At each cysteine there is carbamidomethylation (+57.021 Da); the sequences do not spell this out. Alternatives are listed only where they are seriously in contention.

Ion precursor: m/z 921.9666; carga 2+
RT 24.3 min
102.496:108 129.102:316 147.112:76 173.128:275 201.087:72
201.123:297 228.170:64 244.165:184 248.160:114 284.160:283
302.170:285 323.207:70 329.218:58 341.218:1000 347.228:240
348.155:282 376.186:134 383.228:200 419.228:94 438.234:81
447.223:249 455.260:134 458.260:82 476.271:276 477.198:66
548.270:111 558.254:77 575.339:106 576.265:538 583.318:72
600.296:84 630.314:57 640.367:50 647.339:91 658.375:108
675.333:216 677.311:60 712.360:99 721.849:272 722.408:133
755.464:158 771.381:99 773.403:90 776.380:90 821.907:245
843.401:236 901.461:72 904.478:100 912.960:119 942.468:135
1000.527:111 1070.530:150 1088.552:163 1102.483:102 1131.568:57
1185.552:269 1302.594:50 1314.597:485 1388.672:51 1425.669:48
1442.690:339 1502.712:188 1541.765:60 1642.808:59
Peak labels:
- y1, 147.112
- y2, 244.165
- y3, 341.218
- y4, 455.260
- y5, 583.318
- y6, 712.360
- y7, 843.401
- y8, 942.468
- y9, 1070.530
- y10, 1185.552
- y11, 1314.597
- y12, 1442.690
- y12^2, 721.849
- y13, 1541.765
- y13^2, 771.381
- y14, 1642.808
- y14^2, 821.907
- b2, 201.123
- b3, 302.170
- b6, 658.375
- b7, 773.403
- b8, 901.461
- b9, 1000.527
- b10, 1131.568
- b12, 1388.672
- b13, 1502.712
- y1-H2O, 129.102
- y3-H2O, 323.207
- y4-NH3, 438.234
- y12-NH3, 1425.669
- b3-H2O, 284.160
- b4-H2O, 383.228
- b6-H2O, 640.367
- a2, 173.128
- prec-H2O^2, 912.960
- internal-VK, 228.170
- internal-TVK, 329.218
- internal-TVKE, 458.260
Call: TVTVKEDQVMQ[Deamidated]QNPPK 80%; or TVTVKEDQVMQQ[Deamidated]NPPK 15%
Protein: Myosin-7 (MYH7, P12883); Position in protein: 68-83; Protein's organism: Homo sapiens; Precursor neutral mass: 1841.919 Da

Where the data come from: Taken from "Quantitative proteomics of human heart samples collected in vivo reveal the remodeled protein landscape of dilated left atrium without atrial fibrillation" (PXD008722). Derived from Homo sapiens. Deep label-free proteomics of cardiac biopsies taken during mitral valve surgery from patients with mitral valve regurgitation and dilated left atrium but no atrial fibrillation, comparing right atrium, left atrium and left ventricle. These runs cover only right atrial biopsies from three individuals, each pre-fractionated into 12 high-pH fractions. Sample details: material: right atrium biopsy; clinical group: mitral valve regurgitation; fraction: 2. The protease used was trypsin. How were the spectra acquired? On Q Exactive, using HCD.